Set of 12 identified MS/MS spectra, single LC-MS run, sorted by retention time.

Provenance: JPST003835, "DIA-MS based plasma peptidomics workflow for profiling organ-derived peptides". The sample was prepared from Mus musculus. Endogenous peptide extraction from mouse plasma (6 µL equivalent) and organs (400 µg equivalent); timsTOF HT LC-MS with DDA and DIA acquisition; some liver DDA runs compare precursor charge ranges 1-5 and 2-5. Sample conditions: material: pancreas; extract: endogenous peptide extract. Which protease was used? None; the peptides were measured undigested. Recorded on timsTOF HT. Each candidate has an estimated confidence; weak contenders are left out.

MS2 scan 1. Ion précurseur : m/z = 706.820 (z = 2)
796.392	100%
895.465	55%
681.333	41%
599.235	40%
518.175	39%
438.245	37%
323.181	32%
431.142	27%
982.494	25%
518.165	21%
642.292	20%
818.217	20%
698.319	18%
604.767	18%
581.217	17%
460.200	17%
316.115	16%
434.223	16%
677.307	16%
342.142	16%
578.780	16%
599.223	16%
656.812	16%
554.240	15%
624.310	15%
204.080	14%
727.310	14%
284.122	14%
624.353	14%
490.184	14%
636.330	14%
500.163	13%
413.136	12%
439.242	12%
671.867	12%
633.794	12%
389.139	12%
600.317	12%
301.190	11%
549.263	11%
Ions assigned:
| m/z | ion |
|---|---|
| 301.190 | y3 |
| 316.115 | b3 |
| 323.181 | internal HGK |
| 413.136 | b4-H2O |
| 431.142 | b4 |
| 438.245 | y4 |
| 500.163 | b5-H2O |
| 518.175 | b5 |
| 549.263 | y11++ |
| 599.235 | b6-H2O |
| 624.353 | y6 |
| 633.794 | y13-NH3++ |
| 642.292 | y13++ |
| 796.392 | y8 |
| 895.465 | y9 |
| 982.494 | y10 |
Candidate sequences:
1) (+42.01)-SEGDSVGDSVHGKP (confidence 99%)
Monoisotopic mass: 1411.6216 Da
Intensity explained: 54%
Species: Mus musculus

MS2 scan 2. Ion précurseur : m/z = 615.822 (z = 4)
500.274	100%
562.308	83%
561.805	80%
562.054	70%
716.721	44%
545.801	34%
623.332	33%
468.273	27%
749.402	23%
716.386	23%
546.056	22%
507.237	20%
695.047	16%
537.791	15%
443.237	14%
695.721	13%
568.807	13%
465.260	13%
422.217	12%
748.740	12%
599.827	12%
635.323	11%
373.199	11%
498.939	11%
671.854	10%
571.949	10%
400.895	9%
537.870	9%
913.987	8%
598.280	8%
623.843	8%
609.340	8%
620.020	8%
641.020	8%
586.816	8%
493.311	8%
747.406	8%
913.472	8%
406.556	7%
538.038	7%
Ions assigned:
| m/z | ion |
|---|---|
| 422.217 | y13+++ |
| 443.237 | y9-NH3++ |
| 468.273 | y10-CH4SO++ |
| 493.311 | internal PPAVK |
| 500.274 | y10++ |
| 507.237 | y5 |
| 561.805 | y22++++ |
| 562.054 | y22++++ 13C |
| 562.308 | y22++++ 13C2 |
| 568.807 | y11++ |
| 599.827 | precursor-CH4SO++++ |
| 635.323 | y6 |
| 641.020 | y19+++ |
| 716.386 | y21+++ |
| 716.721 | y21+++ 13C |
| 747.406 | y15++ |
| 748.740 | y22+++ |
| 913.472 | b18++ |
Candidate sequences:
1) (+42.01)-SSPPEGKLETKAGHPPAVKAGGM(+15.99)R (confidence 90%)
Monoisotopic mass: 2459.2591 Da
Intensity explained: 66%
Species: Mus musculus

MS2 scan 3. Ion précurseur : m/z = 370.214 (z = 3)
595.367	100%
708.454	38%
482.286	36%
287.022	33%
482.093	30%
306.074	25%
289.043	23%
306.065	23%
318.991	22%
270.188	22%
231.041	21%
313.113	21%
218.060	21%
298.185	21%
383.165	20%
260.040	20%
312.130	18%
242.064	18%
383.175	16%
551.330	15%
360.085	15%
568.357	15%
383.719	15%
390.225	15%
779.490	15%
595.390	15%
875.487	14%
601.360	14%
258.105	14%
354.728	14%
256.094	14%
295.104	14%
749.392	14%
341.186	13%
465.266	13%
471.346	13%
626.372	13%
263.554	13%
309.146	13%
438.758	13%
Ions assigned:
| m/z | ion |
|---|---|
| 298.185 | y5++ |
| 312.130 | b3-H2O |
| 313.113 | b3-NH3 |
| 354.728 | y6++ |
| 383.165 | b4-H2O |
| 383.719 | b7-NH3++ |
| 438.758 | y8-NH3++ |
| 465.266 | y4-NH3 |
| 482.286 | y4 |
| 595.367 | y5 |
| 708.454 | y6 |
| 779.490 | y7 |
Candidate sequences:
1) QSNAILRHLG (confidence 90%)
Monoisotopic mass: 1107.6149 Da
Intensity explained: 39%

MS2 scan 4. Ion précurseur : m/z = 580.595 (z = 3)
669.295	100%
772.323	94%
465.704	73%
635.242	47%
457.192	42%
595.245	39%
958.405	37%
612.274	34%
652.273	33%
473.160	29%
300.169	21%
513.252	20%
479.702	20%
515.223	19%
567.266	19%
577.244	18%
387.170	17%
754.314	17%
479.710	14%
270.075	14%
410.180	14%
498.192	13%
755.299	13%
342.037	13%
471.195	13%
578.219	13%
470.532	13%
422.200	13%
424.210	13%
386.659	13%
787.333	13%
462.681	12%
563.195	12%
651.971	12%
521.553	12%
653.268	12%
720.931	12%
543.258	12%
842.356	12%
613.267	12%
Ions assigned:
| m/z | ion |
|---|---|
| 300.169 | b3 |
| 386.659 | b7++ |
| 471.195 | b8-NH3++ |
| 473.160 | internal DQND |
| 479.702 | b8++ |
| 498.192 | y5-NH3 |
| 515.223 | y5 |
| 543.258 | b5 |
| 595.245 | y6-NH3 |
| 612.274 | y6 |
| 652.273 | y7-NH3 |
| 669.295 | y7 |
| 754.314 | b7-H2O |
| 755.299 | b7-NH3 |
| 772.323 | b7 |
| 958.405 | b8 |
Candidate sequences:
1) NGKDQNDWIGPPNNNG (confidence 90%)
Monoisotopic mass: 1738.7659 Da
Intensity explained: 53%

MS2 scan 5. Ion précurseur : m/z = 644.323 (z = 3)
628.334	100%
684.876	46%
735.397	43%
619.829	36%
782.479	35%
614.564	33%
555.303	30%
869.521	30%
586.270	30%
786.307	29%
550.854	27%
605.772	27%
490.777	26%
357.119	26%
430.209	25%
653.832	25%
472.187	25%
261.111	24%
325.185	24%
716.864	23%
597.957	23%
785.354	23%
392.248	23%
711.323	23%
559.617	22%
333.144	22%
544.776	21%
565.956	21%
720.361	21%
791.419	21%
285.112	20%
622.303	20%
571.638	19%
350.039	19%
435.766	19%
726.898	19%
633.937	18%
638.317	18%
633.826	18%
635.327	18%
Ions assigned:
| m/z | ion |
|---|---|
| 490.777 | y9-H2O++ |
| 555.303 | y10-NH3++ |
| 619.829 | y11-NH3++ |
| 628.334 | y11++ |
| 638.317 | precursor-H2O+++ |
| 684.876 | y12++ |
| 726.898 | y13-NH3++ |
| 735.397 | y13++ |
| 782.479 | y7 |
| 869.521 | y8 |
Candidate sequences:
1) SDMQTIEQESPTLAKPR (confidence 90%)
Monoisotopic mass: 1929.9466 Da
Intensity explained: 36%
Species: Mus musculus

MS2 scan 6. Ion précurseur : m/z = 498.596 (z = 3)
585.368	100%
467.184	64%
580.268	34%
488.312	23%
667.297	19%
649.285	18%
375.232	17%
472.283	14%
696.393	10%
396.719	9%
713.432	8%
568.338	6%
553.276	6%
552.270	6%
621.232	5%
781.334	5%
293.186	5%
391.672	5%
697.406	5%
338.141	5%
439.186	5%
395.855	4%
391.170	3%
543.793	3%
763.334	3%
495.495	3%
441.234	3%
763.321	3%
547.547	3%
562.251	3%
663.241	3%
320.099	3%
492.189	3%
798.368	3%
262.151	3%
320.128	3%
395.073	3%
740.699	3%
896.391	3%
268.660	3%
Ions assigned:
| m/z | ion |
|---|---|
| 293.186 | y5++ |
| 320.128 | b3-H2O |
| 338.141 | b3 |
| 375.232 | y3 |
| 391.170 | b7++ |
| 439.186 | a4 |
| 467.184 | b4 |
| 488.312 | y4 |
| 552.270 | a5 |
| 562.251 | b5-H2O |
| 568.338 | y5-NH3 |
| 580.268 | b5 |
| 585.368 | y5 |
| 649.285 | b6-H2O |
| 667.297 | b6 |
| 696.393 | y6-NH3 |
| 713.432 | y6 |
| 763.334 | b7-H2O |
| 781.334 | b7 |
Candidate sequences:
1) HEAEISNQPLSRL (confidence 99%)
Monoisotopic mass: 1492.7634 Da
Intensity explained: 79%
Species: Mus musculus

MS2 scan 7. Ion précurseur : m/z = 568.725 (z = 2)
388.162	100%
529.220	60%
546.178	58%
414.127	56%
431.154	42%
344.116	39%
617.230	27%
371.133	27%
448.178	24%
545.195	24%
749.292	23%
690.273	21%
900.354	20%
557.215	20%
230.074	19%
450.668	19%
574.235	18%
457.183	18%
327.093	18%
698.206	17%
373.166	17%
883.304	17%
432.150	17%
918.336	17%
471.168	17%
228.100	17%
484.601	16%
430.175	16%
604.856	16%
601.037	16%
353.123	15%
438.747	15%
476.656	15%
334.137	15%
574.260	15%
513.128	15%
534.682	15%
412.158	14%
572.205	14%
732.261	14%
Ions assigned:
| m/z | ion |
|---|---|
| 334.137 | y3 |
| 371.133 | b3-NH3 |
| 373.166 | internal WW |
| 388.162 | b3 |
| 430.175 | y4-H2O |
| 431.154 | y4-NH3 |
| 448.178 | y4 |
| 545.195 | y5-H2O |
| 546.178 | y5-NH3 |
| 557.215 | b4-NH3 |
| 574.235 | b4 |
| 732.261 | y6-NH3 |
| 749.292 | y6 |
| 918.336 | y7-NH3 |
Candidate sequences:
1) SNWWDNNSN (confidence 99%)
Monoisotopic mass: 1135.4319 Da
Intensity explained: 43%

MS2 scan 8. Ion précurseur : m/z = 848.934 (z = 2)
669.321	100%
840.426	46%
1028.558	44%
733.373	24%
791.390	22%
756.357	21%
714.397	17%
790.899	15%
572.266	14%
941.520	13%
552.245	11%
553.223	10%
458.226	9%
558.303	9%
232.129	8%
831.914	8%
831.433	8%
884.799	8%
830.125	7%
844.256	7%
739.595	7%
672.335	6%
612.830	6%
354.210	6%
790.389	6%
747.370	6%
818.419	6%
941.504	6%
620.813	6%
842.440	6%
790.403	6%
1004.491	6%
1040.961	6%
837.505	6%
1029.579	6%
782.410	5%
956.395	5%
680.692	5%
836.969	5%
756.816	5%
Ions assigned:
| m/z | ion |
|---|---|
| 232.129 | y2 |
| 354.210 | b4 |
| 552.245 | internal PPNEN |
| 558.303 | b6 |
| 572.266 | y5 |
| 669.321 | y6 |
| 714.397 | b8 |
| 733.373 | b15++ |
| 756.357 | y7 |
| 790.403 | b16++ |
| 840.426 | precursor-NH3++ |
| 842.440 | b9 |
| 941.520 | b10 |
| 1028.558 | b11 |
Candidate sequences:
1) APKGFGGVQVSPPNENV (confidence 99%)
Monoisotopic mass: 1695.8580 Da
Intensity explained: 63%

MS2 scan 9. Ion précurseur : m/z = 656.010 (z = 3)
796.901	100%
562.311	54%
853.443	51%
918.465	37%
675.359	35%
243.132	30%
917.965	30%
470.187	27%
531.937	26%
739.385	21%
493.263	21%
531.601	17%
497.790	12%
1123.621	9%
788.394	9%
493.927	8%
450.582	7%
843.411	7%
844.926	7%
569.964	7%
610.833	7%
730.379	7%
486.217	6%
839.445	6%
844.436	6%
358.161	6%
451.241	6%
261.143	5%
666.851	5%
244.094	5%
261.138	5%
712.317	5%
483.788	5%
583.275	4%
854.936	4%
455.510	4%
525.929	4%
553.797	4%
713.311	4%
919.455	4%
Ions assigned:
| m/z | ion |
|---|---|
| 243.132 | y2-H2O |
| 244.094 | internal QD |
| 261.143 | y2 |
| 358.161 | internal DLE |
| 470.187 | internal PEQD |
| 486.217 | internal EQDL |
| 497.790 | b10++ |
| 553.797 | b11-NH3++ |
| 562.311 | b11++ |
| 583.275 | internal PEQDL |
| 610.833 | b12++ |
| 666.851 | b13-NH3++ |
| 675.359 | b13++ |
| 712.317 | internal PEQDLE |
| 730.379 | b14-H2O++ |
| 739.385 | b14++ |
| 788.394 | b15-NH3++ |
| 796.901 | b15++ |
| 843.411 | y7 |
| 844.436 | b16-H2O++ |
| 844.926 | b16-NH3++ |
| 853.443 | b16++ |
| 917.965 | b17++ |
| 918.465 | b17++ 13C |
| 919.455 | y17++ |
| 1123.621 | b11 |
Candidate sequences:
1) KAGEKPNGLVEPEQDLEL (confidence 99%)
Monoisotopic mass: 1965.0055 Da
Intensity explained: 80%
Species: Mus musculus

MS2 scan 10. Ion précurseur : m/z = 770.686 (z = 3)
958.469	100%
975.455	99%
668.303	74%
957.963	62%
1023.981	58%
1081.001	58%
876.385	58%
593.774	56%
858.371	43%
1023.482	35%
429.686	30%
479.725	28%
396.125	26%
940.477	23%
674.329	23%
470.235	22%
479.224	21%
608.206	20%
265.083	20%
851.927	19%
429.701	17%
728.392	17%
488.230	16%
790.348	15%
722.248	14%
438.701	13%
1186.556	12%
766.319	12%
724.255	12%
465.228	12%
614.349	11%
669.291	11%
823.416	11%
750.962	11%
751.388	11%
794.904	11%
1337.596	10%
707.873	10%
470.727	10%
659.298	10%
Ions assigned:
| m/z | ion |
|---|---|
| 265.083 | y2 |
| 396.125 | y3 |
| 429.686 | b8-H2O++ |
| 438.701 | b8++ |
| 470.235 | b4 |
| 479.224 | b9-H2O++ |
| 479.725 | b9-NH3++ |
| 488.230 | b9++ |
| 608.206 | y5 |
| 614.349 | internal PLKTSS |
| 659.298 | y13-H2O++ |
| 668.303 | y13++ |
| 674.329 | b6 |
| 707.873 | b13++ |
| 722.248 | y7 |
| 751.388 | b14++ |
| 794.904 | b15++ |
| 823.416 | b16++ |
| 851.927 | b17++ |
| 858.371 | b8-H2O |
| 876.385 | b8 |
| 957.963 | b19++ |
| 958.469 | b19++ 13C |
| 975.455 | b9 |
| 1023.482 | b20++ |
| 1023.981 | b20++ 13C |
| 1081.001 | b21++ |
Candidate sequences:
1) RTPDGFDSVPLKTSSGGPDMDM (confidence 99%)
Monoisotopic mass: 2309.0304 Da
Intensity explained: 81%
Species: Mus musculus

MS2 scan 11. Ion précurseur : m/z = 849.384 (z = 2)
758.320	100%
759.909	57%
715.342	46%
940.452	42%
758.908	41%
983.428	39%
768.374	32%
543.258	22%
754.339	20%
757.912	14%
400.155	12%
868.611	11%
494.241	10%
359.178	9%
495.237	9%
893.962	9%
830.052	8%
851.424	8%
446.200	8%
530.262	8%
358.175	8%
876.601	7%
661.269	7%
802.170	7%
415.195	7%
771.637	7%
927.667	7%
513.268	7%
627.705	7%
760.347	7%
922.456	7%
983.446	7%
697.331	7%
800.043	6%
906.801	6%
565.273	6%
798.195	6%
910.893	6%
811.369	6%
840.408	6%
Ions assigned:
| m/z | ion |
|---|---|
| 358.175 | internal PPY |
| 400.155 | y3 |
| 415.195 | internal PPYG |
| 530.262 | b5 |
| 543.258 | internal PPYGQ |
| 661.269 | y6 |
| 697.331 | b7-H2O |
| 715.342 | b7 |
| 758.320 | y7 |
| 940.452 | b9 |
| 983.428 | y9 |
Candidate sequences:
1) TAPPYGQPQPGFGYSM (confidence 90%)
Monoisotopic mass: 1696.7555 Da
Intensity explained: 47%

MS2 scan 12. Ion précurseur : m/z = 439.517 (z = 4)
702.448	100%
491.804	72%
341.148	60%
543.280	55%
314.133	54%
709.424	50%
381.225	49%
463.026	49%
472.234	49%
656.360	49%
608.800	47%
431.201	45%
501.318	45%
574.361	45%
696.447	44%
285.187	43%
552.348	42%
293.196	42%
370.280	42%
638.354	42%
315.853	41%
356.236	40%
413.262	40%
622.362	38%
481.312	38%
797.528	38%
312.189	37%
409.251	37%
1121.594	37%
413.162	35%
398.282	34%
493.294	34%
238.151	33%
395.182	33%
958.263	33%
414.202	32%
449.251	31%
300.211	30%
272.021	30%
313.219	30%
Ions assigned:
| m/z | ion |
|---|---|
| 472.234 | b4 |
| 491.804 | y10-H2O++ |
| 543.280 | b5 |
| 574.361 | y6 |
| 638.354 | b6-H2O |
| 656.360 | b6 |
| 702.448 | y7 |
Candidate sequences:
1) IDKDAIVQAVKGLVTKG (confidence 90%)
Monoisotopic mass: 1754.0302 Da
Intensity explained: 24%
Species: Mus musculus